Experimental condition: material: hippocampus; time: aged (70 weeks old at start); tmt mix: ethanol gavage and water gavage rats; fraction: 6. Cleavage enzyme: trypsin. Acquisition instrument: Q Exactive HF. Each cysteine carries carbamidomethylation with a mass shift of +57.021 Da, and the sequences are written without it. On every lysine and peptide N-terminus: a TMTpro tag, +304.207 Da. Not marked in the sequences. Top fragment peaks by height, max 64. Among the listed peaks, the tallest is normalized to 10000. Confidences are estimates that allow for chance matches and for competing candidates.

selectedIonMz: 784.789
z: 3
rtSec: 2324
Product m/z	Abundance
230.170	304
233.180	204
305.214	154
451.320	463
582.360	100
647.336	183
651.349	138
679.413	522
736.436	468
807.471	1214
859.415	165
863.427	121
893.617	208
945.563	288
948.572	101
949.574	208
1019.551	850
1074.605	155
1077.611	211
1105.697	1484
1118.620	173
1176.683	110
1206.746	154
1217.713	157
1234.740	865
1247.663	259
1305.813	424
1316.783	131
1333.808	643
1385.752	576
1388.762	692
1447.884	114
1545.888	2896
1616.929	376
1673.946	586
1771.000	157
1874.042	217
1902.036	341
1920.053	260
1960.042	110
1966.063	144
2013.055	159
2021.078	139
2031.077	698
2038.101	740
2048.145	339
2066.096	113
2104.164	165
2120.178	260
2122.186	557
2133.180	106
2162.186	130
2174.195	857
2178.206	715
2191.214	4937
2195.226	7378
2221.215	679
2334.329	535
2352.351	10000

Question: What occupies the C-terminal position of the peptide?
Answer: Lysine, written K.

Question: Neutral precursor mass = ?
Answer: Neutral mass = 3 × (m/z − 1.00728) = 2351.345 Da.

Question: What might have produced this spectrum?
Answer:
1) KRPDEVPDAGPMK	99%

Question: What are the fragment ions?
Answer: {"451.320": "y1+ +K", "582.360": "y2+ +M", "679.413": "y3+ +P", "736.436": "y4+ +G", "807.471": "y5+ +A", "1019.551": "y7+ +PD", "1118.620": "y8+ +V", "1247.663": "y9+ +E", "893.617": "b2+ +KR", "1105.697": "b4+ +PD", "1234.740": "b5+ +E", "1333.808": "b6+ +V", "1545.888": "b8+ +PD", "1616.929": "b9+ +A", "1673.946": "b10+ +G", "1771.000": "b11+ +P", "1902.036": "b12+ +M", "1217.713": "b5-NH3+", "1316.783": "b6-NH3+", "1206.746": "a5+", "1305.813": "a6+", "1874.042": "a12+", "1176.683": "prec++", "2352.351": "prec+", "305.214": "tag ion"}

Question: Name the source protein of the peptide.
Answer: Neuroplastin (Nptn, P97546), residues 363 to 375.

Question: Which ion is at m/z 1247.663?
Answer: The ion y9+ accounts for m/z 1247.663: the last 9 residues (EVPDAGPMK), charge 1+.

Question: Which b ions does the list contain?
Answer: b2, b4, b5, b6, b8, b9, b10, b11 and b12.

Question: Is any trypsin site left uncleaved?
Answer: 1 missed, following K1.